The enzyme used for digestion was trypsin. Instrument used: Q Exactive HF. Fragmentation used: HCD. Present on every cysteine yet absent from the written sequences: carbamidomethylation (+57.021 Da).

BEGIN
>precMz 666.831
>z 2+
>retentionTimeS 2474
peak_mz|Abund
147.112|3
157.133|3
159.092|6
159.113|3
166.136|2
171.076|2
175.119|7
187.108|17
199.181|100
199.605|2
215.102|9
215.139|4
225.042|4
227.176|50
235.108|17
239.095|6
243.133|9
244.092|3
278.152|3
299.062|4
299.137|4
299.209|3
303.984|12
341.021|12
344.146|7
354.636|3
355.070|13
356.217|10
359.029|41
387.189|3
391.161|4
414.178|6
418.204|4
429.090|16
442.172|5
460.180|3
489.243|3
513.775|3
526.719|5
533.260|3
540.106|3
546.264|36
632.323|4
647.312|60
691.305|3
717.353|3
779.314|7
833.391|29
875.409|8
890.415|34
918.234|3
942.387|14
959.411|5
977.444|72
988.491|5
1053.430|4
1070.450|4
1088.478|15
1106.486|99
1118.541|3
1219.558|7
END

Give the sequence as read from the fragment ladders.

The precursor is at m/z 666.831, its charge is 2+, and its neutral mass is 1331.647 Da.

In the y series, reading runs from the C-terminus and begins at water plus a proton (19.018):
y1 175.119: +156.101 = R
y3 418.204: +243.085 = perhaps D + Q, or E + N, or G + W (order unknown)
y4 489.243: +71.039 = A
y5 546.264: +57.021 = G
y6 647.312: +101.048 = T
y7 833.391: +186.079 = W
y8 890.415: +57.024 = G
y9 977.444: +87.029 = S
y10 1106.486: +129.042 = E
Intact peptide (MH+) less the final y ion: 226.17 = perhaps L/I + L/I

b ladder as read from the N-terminus, with a proton (1.007) as the base:
b2 227.176: +226.169 = perhaps L/I + L/I
b3 356.217: +129.041 = E

Result: [226.169]ESGWTGA[243.085]R, incomplete where a mass is shown.

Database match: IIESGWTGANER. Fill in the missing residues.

226.169 = II (calculated 226.168)
243.085 = NE (calculated 243.086)
Calculated mass 1331.647 Da; observed 1331.647 Da.

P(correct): 0.99
Ion assignments: 159.092 [imm. W], 175.119 [y1], 199.181 [a2], 215.139 [int IE-CO], 227.176 [b2], 243.133 [int IE], 244.092 [int NE], 356.217 [b3], 387.189 [int IESG], 418.204 [y3], 460.180 [int ESGW], 489.243 [y4], 546.264 [y5], 647.312 [y6], 833.391 [y7], 890.415 [y8], 977.444 [y9], 1088.478 [y10-H2O], 1106.486 [y10]